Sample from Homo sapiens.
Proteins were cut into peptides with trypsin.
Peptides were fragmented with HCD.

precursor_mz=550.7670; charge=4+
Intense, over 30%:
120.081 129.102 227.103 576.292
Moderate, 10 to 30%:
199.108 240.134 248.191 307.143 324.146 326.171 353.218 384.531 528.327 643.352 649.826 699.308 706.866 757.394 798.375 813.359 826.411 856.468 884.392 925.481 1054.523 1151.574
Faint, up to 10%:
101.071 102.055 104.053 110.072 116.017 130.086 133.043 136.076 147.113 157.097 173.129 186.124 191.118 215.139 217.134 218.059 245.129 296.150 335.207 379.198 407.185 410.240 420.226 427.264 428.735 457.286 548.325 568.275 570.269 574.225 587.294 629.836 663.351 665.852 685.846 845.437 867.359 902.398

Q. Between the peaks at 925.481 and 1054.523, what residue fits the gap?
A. The gap equals 129.042 and corresponds to glutamate (E), which has a residue mass of 129.043.

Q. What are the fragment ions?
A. 147.113 (y1) | 307.143 (y2) | 420.226 (y3) | 548.325 (y4) | 663.351 (y5) | 826.411 (y6) | 925.481 (y7) | 1054.523 (y8) | 1151.574 (y9) | 576.292 (y9 2+) | 384.531 (y9 3+) | 649.826 (y10 2+) | 902.398 (b8) | 129.102 (y1-H2O) | 130.086 (y1-NH3) | 798.375 (y13-NH3 2+) | 240.134 (b2-H2O) | 353.218 (b3-H2O) | 410.240 (b4-H2O) | 570.269 (b5-H2O) | 699.308 (b6-NH3) | 813.359 (b7-H2O) | 407.185 (b7-H2O 2+) | 884.392 (b8-H2O) | 102.055 (a1) | 199.108 (internal PE-CO) | 217.134 (internal FP-CO) | 218.059 (internal GC(cam)) | 227.103 (internal PE) | 245.129 (internal FP) | 326.171 (internal PEV) | 101.071 (imm(Q)) | 120.081 (imm(F)) | 133.043 (imm(C(cam))) | 136.076 (imm(Y))

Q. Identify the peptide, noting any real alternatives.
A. EKLGC(cam)QDAFPEVYDKIC(cam)K (0.99)

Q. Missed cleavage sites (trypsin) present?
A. Missed after K2 and K15; count 2.

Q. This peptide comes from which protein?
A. Delta(24)-sterol reductase (DHCR24, Q15392), residues 495 to 512.

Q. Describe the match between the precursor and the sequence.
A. By calculation the m/z is 550.7658, which means an error of +2.2 ppm.